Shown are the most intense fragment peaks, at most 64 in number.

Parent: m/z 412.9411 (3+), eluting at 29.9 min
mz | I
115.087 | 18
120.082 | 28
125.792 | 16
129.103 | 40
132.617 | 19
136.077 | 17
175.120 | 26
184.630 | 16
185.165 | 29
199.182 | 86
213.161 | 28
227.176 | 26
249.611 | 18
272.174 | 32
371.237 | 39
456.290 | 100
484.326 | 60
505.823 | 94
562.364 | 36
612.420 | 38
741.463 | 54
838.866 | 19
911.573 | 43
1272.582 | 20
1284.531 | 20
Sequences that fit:
1. IIVGLEKLVPR	0.99
PTMs: none
Elemental formula: C58H105N15O14
Calculated mass: 1235.7965 Da
Explained intensity: 75%
Backbone bonds with an ion: 9 of 10
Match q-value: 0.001
From protein: Iron-sulfur cluster-binding protein (SAMN02745219_00336, A0A1M6B7J8)
Residues: 232-242
Neutral mass: 1235.801 Da
Specificity: one end was not made by the enzyme
Order taken from the database: G4-L5
Identified fragments: 175.120 = y1 | 185.165 = internal IV-CO | 199.182 = a2 | 213.161 = internal IV | 227.176 = b2 | 272.174 = y2 | 371.237 = y3 | 456.290 = y8++ | 484.326 = y4 | 505.823 = y9++ | 562.364 = y10++ | 612.420 = y5 | 741.463 = y6 | 911.573 = y8

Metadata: The sample analysed here came from Desulfofundulus sp. TPOSR. Recorded for this sample: strain: TPOSR (DSM 110707); genome: GCF_011393055.1; material: cells; treatment: lactate (20 mM) as electron donor; time: mid-exponential phase. The digesting enzyme was trypsin. The fragmentation method was HCD, and the measurements were made on Orbitrap Exploris 480.